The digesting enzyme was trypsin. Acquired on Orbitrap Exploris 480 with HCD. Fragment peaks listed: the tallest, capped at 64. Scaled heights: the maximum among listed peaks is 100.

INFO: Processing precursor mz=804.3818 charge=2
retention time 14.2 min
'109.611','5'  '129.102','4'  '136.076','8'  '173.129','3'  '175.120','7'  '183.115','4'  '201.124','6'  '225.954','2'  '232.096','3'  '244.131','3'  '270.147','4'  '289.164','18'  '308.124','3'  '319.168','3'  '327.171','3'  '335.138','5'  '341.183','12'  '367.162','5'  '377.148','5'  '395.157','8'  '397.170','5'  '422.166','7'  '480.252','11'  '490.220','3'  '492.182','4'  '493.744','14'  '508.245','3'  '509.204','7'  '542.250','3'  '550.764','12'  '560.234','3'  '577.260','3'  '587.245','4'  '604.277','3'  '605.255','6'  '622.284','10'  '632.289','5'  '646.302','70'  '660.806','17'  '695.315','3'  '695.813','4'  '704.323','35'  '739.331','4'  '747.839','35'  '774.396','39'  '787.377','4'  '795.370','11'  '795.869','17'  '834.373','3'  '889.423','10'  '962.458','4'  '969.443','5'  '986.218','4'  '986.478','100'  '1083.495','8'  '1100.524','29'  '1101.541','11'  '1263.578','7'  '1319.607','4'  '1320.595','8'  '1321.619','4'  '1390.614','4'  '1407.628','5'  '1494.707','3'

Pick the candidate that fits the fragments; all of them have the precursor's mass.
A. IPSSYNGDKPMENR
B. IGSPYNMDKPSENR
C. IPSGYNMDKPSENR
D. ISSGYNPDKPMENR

D - ISSGYNPDKPMENR. Matched b and y ions stand at 9 for A, 4 for B, 4 for C and 22 for D.

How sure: 0.99
Marked peaks: 175.120 [y1] | 289.164 [y2] | 646.302 [y5] | 774.396 [y6] | 889.423 [y7] | 986.478 [y8] | 493.744 [y8 2+] | 1100.524 [y9] | 550.764 [y9 2+] | 1263.578 [y10] | 632.289 [y10 2+] | 1320.595 [y11] | 660.806 [y11 2+] | 1407.628 [y12] | 704.323 [y12 2+] | 747.839 [y13 2+] | 201.124 [b2] | 508.245 [b5] | 622.284 [b6] | 834.373 [b8] | 962.458 [b9] | 1319.607 [b12] | 969.443 [y8-NH3] | 1083.495 [y9-NH3] | 542.250 [y9-NH3 2+] | 1390.614 [y12-NH3] | 695.315 [y12-H2O 2+] | 695.813 [y12-NH3 2+] | 739.331 [y13-NH3 2+] | 183.115 [b2-H2O] | 270.147 [b3-H2O] | 327.171 [b4-H2O] | 604.277 [b6-H2O] | 605.255 [b6-NH3] | 173.129 [a2] | 795.370 [p-H2O 2+] | 795.869 [p-NH3 2+] | 232.096 [internal-SSG] | 244.131 [internal-DK] | 308.124 [internal-SGY] | 335.138 [internal-GYN] | 341.183 [internal-PDK] | 395.157 [internal-SSGY] | 422.166 [internal-SGYN] | 136.076 [imm Y]